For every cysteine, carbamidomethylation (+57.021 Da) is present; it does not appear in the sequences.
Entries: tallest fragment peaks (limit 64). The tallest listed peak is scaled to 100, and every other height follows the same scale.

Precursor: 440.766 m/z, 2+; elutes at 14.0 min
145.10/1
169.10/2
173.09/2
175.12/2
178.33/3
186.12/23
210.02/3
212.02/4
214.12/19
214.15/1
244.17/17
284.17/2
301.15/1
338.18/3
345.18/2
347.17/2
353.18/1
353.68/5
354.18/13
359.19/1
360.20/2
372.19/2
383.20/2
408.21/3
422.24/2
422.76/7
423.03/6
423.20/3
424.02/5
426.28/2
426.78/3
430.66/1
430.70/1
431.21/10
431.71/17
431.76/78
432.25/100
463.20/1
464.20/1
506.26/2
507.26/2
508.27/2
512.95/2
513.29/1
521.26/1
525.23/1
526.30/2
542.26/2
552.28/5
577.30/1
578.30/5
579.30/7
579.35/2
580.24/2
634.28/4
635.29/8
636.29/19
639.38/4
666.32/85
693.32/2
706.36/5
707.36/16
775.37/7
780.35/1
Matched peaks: {"a2": 214.15, "y2": 284.17, "parent-H2O^2": 431.76, "parent-NH3^2": 432.25, "y4": 526.30, "b5-H2O": 579.35, "y5": 639.38}
Candidates:
1) QILLEHK (0.80)
2) another sequence or form (0.20)
Observed mass: 879.517 Da

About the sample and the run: The sample material stems from Staphylococcus aureus. Live cells labelled with biotinylated probes (2 µM) or DMSO, lysed in RIPA, streptavidin enrichment, on-bead trypsin digestion, C18 cleanup; nanoLC C18 60 min gradient, Orbitrap Exploris 480 DDA Top20; Proteome Discoverer 2.5. Sample conditions: strain: USA300 JE2; material: cells; medium: tryptic soy agar with 100 mM MgCl2; time: 24 h growth; extract: streptavidin enrichment of probe-labelled proteins. Proteins were proteolysed with trypsin. Tandem mass spectra were obtained by CID.